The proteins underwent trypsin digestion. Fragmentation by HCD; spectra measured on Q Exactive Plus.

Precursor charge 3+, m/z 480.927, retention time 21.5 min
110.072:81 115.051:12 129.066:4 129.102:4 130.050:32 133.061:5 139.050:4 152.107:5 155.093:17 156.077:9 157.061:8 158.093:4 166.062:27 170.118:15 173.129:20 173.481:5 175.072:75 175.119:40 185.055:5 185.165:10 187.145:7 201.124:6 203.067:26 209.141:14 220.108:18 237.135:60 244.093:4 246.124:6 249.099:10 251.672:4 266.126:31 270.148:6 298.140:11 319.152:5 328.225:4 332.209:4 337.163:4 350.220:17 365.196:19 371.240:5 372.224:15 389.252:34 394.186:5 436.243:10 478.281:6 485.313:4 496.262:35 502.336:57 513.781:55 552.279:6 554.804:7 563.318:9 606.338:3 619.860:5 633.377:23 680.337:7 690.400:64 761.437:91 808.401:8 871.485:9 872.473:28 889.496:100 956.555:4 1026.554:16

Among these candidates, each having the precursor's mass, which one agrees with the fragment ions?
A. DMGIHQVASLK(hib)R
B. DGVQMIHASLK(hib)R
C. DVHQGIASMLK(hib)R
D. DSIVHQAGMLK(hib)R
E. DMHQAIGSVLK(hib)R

Candidate D. Tally of matched b and y ions: 4 for A, 4 for B, 6 for C, 16 for D and 4 for E.

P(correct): 90%
Marked peaks: 175.12 [y1]; 389.25 [y2]; 502.34 [y3]; 251.67 [y3(2+)]; 633.38 [y4]; 690.40 [y5]; 761.44 [y6]; 889.50 [y7]; 1026.55 [y8]; 513.78 [y8(2+)]; 563.32 [y9(2+)]; 619.86 [y10(2+)]; 203.07 [b2]; 552.28 [b5]; 680.34 [b6]; 808.40 [b8]; 158.09 [y1-NH3]; 371.24 [y2-H2O]; 372.22 [y2-NH3]; 485.31 [y3-NH3]; 872.47 [y7-NH3]; 554.80 [y9-NH3(2+)]; 185.06 [b2-H2O]; 298.14 [b3-H2O]; 175.07 [a2]; 129.07 [internal-AG]; 173.13 [internal-SI-CO]; 201.12 [internal-SI]; 209.14 [internal-VH-CO]; 237.14 [internal-VH]; 266.13 [internal-HQ]; 328.23 [internal-LK(hib)]; 337.16 [internal-HQA]; 350.22 [internal-IVH]; 365.20 [internal-VHQ]; 394.19 [internal-HQAG]; 478.28 [internal-IVHQ]; 110.07 [Imm-H]